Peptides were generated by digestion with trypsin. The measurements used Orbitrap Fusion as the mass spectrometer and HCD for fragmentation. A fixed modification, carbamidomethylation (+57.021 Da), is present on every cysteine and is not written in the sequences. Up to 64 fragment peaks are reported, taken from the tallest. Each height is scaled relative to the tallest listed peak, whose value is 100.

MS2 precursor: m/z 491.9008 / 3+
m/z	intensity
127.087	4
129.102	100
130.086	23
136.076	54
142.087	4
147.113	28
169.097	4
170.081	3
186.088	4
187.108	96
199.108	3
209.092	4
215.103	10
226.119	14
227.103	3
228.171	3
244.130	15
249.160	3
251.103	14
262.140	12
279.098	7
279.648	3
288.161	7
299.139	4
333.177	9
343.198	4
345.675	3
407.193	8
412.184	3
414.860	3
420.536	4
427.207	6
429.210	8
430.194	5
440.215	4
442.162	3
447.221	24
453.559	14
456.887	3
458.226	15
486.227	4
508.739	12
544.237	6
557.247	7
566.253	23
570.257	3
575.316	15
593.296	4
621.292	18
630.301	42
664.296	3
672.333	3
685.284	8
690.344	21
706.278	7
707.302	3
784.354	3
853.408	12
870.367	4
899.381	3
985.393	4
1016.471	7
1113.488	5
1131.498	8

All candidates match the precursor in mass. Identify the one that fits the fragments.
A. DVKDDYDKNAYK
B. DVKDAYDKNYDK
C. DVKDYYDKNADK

Selected: C, DVKDYYDKNADK. The b and y ions that match come to 10 for A, 11 for B and 22 for C.

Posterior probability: 99%
Identified fragments: 147.11 [y1], 262.14 [y2], 333.18 [y3], 447.22 [y4], 575.32 [y5], 288.16 [y5++], 690.34 [y6], 345.68 [y6++], 853.41 [y7], 427.21 [y7++], 1016.47 [y8], 508.74 [y8++], 1131.50 [y9], 566.25 [y9++], 630.30 [y10++], 420.54 [y10+++], 453.56 [y11+++], 215.10 [b2], 343.20 [b3], 458.23 [b4], 621.29 [b5], 784.35 [b6], 899.38 [b7], 664.30 [b11++], 129.10 [y1-H2O], 130.09 [y1-NH3], 244.13 [y2-H2O], 429.21 [y4-H2O], 430.19 [y4-NH3], 279.65 [y5-NH3++], 672.33 [y6-H2O], 1113.49 [y9-H2O], 557.25 [y9-H2O++], 440.22 [b4-H2O], 187.11 [a2], 593.30 [a5], 486.23 [p-NH3+++], 186.09 [int. NA], 228.17 [int. VK], 251.10 [int. DY-CO], 279.10 [int. DY], 407.19 [int. KDY], 442.16 [int. DYY], 570.26 [int. KDYY], 136.08 [imm Y]